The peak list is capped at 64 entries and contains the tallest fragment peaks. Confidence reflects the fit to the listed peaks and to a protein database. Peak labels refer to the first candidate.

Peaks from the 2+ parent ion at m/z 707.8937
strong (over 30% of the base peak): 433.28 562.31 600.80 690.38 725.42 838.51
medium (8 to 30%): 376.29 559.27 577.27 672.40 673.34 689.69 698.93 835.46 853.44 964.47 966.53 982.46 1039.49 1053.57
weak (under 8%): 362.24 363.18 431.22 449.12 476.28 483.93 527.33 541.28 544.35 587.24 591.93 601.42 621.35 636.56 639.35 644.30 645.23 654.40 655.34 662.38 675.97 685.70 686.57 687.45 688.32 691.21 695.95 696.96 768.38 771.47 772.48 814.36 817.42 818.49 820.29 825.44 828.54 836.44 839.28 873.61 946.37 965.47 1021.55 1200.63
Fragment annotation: 376.29: y(1), 433.28: y(2), 562.31: y(3), 725.42: y(4), 838.51: y(5), 966.53: y(6), 1053.57: y(7), 527.33: y(7)(2+), 1200.63: y(8), 600.80: y(8)(2+), 362.24: b(3), 577.27: b(5), 690.38: b(6), 853.44: b(7), 982.46: b(8), 1039.49: b(9), 544.35: y(3)-18, 431.22: b(4)-18, 559.27: b(5)-18, 672.40: b(6)-18, 835.46: b(7)-18, 964.47: b(8)-18, 1021.55: b(9)-18, 662.38: a(6), 825.44: a(7), 698.93: parent-18(2+), 691.21: b(6) 13C
Proposed sequence: TLFSQLYEGK[TMT6plex]
Confidence: high
Lower-ranked matches: none in contention
Error: +1.5 ppm
Backbone bonds with an ion: 8 of 9
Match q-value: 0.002
From protein: Dedicator of cytokinesis protein 2 (DOCK2, Q92608)
Order taken from the database: T1-L2

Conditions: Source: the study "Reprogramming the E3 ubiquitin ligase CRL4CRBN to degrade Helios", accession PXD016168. Species: Homo sapiens. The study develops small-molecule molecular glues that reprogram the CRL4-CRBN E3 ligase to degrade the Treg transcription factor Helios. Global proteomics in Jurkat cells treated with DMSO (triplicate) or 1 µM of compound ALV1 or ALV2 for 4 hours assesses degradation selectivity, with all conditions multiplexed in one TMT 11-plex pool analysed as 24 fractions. Enzymatic digestion was performed using trypsin. Measured on Orbitrap Fusion Lumos (CID). Fragment masses are of low resolution, good to about 0.5 m/z.